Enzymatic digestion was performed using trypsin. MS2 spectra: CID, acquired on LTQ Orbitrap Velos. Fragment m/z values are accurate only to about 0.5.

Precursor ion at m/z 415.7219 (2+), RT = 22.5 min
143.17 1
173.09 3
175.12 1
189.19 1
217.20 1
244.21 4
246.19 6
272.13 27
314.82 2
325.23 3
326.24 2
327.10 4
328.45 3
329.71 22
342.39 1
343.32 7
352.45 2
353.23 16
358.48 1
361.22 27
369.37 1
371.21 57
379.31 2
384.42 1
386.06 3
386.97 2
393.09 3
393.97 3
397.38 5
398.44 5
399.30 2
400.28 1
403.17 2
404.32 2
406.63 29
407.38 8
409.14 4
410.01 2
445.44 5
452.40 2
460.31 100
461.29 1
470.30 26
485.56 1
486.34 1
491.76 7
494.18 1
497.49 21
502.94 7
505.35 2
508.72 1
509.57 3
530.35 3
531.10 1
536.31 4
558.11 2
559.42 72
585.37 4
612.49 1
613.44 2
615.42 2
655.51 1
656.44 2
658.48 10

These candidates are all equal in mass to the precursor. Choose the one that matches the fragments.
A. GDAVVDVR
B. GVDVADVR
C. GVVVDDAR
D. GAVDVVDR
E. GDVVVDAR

E, namely GDVVVDAR.

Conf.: 0.99
Identified fragments:
173.09	b2
244.21	a3
246.19	y2
272.13	b3
329.71	y6²⁺
353.23	b4-H2O
361.22	y3
371.21	b4
406.63	p-H2O²⁺
460.31	y4
461.29	y4 isotope
470.30	b5
559.42	y5
585.37	b6
656.44	b7
658.48	y6